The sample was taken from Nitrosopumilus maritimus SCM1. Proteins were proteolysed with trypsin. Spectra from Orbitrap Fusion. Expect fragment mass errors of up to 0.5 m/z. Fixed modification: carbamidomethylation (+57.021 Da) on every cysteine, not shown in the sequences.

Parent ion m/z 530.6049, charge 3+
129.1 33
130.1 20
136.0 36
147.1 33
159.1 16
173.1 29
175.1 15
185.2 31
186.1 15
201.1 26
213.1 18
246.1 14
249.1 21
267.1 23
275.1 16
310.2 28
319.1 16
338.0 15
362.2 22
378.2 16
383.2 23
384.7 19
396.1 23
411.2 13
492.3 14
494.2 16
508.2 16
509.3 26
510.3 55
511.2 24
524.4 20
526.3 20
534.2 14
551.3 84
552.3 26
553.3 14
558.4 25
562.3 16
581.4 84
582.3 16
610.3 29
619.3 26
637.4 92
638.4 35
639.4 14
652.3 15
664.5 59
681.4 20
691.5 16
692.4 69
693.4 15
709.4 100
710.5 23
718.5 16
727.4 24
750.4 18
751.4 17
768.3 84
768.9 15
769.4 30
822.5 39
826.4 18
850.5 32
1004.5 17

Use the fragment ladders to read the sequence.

The uncharged mass of the precursor at m/z 530.6049 (3+) is 1588.793 Da.

Reading from the C-terminal end, the y series starts at water plus a proton (19.018):
y1 147.1: +128.1 = K/Q
y2 310.2: +163.1 = Y
y4 510.3: +200.1 = possibly A + E, or L/I + S, or T + V
y5 581.4: +71.1 = A
y6 709.4: +128.0 = K/Q
y7 822.5: +113.1 = L/I
Whole peptide (MH+) minus the last y ion: 767.3 = a stretch of undetermined residues

For the b series, read from the N-terminus and start from a proton (1.007):
b2 267.1: +266.1 = possibly E + H
b3 396.1: +129.0 = E
b4 509.3: +113.2 = L/I
b5 637.4: +128.1 = K/Q
b6 768.3: +130.9 = M

Result: {266.1}EL(K/Q)ML(K/Q)A{200.1}Y(K/Q), incomplete where a mass is shown. L = Leu or Ile.

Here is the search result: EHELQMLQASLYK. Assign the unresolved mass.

266.1: EH, 266.102 by calculation
200.1: SL, 200.116 by calculation
Calculated mass 1588.792 Da; observed 1588.793 Da.

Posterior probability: 0.99
Interpreted peaks: 129.1 [y1-18]; 136.0 [imm Y]; 147.1 [y1]; 249.1 [b2-18]; 267.1 [b2]; 310.2 [y2]; 319.1 [b5^2+]; 378.2 [b3-18]; 384.7 [b6^2+]; 396.1 [b3]; 492.3 [y4-18 or b4-17]; 509.3 [b4]; 510.3 [y4]; 511.2 [y4 M+1]; 581.4 [y5]; 582.3 [y5 M+1]; 619.3 [b5-18]; 637.4 [b5]; 638.4 [b5 M+1]; 709.4 [y6]; 710.5 [y6 M+1]; 750.4 [b6-18]; 768.3 [b6]; 822.5 [y7]